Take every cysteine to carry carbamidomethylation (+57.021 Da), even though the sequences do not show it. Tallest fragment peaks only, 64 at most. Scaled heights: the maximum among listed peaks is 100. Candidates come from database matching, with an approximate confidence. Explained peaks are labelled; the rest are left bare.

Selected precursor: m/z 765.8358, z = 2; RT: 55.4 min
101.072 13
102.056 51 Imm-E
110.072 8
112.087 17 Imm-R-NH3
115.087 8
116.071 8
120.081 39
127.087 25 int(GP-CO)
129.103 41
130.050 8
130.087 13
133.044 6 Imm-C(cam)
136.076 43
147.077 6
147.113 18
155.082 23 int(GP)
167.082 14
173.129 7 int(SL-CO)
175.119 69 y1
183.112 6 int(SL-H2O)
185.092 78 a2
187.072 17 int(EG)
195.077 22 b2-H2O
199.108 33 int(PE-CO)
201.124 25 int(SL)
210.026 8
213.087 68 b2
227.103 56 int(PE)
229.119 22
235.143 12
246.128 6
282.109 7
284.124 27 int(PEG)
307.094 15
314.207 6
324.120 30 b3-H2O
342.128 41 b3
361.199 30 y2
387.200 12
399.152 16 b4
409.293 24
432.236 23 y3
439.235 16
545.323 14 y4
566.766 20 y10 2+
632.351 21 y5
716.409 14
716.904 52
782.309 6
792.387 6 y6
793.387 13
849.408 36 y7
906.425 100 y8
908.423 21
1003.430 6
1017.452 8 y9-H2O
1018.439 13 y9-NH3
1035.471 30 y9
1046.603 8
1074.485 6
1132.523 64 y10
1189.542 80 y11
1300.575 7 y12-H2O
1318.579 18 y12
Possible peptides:
#1 DPEGPEGGCSLAWR: almost certain, 99%
Modified residues: only the fixed ones
Mass error: +0.1 ppm
Backbone bonds with an ion: 12 of 13
Precursor neutral mass: 1529.657 Da
Residues whose order the peaks leave open: D1-P2

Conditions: organism=Homo sapiens. Experimental condition: material: primary macrophages; treatment: influenza A virus infection (H3N2 Udorn); time: 6 h; extract: phosphopeptide enrichment (iron affinity); method: Q Exactive positive DDA top10 HCD, 110 min gradient. Fragmentation mode: HCD.